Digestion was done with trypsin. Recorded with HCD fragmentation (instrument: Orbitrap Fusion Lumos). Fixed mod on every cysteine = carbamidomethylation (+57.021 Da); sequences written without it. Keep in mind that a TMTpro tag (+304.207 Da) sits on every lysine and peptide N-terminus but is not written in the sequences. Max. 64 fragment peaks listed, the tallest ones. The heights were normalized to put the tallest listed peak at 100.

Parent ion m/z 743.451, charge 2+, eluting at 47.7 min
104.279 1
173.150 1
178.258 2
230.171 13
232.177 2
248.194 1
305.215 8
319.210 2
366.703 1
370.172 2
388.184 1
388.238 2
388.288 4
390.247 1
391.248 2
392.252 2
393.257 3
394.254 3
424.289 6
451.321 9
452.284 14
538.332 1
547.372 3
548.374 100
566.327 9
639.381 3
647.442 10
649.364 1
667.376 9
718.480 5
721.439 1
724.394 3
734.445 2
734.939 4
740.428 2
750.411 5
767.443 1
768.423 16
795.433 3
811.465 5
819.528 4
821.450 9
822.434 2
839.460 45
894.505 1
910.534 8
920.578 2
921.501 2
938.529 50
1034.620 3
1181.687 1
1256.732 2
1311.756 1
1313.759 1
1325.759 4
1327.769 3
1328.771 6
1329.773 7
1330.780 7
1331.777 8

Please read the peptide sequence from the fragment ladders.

Neutral mass 1484.887 Da (precursor m/z 743.451, 2+).

The y series goes from the C-terminus, and its starting value is water plus a proton (19.018):
y1 451.321: +432.303 = K(+304.21)
y2 548.374: +97.053 = P
y3 647.442: +99.068 = V
y4 718.480: +71.038 = A
y5 819.528: +101.048 = T
y6 920.578: +101.050 = T
y7 1034.620: +114.042 = N
Gap from the last y ion to MH+: 451.27 = F with the terminal +304.21

Reading the b ions from the N-terminus, with a proton (1.007) as the start:
b1 452.284: +451.277 = F with the terminal +304.21
b2 566.327: +114.043 = N
b3 667.376: +101.049 = T
b4 768.423: +101.047 = T
b5 839.460: +71.037 = A
b6 938.529: +99.069 = V
Spacing between the final b ion and MH+ minus water: 529.36 = possibly K(+304.21) + P

The assignment is FNTTAVPK, and calculation gives its mass as 1484.885 Da.

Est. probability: 99%
Peaks accounted for: 451.321 y(1), 548.374 y(2), 647.442 y(3), 718.480 y(4), 819.528 y(5), 920.578 y(6), 1034.620 y(7), 452.284 b(1), 566.327 b(2), 667.376 b(3), 768.423 b(4), 839.460 b(5), 938.529 b(6), 649.364 b(3)-H2O, 750.411 b(4)-H2O, 821.450 b(5)-H2O, 822.434 b(5)-NH3, 921.501 b(6)-NH3, 424.289 a(1), 538.332 a(2), 639.381 a(3), 740.428 a(4), 811.465 a(5), 910.534 a(6), 734.445 precursor-H2O^2, 734.939 precursor-NH3^2, 388.184 int NTTA, 305.215 whole tag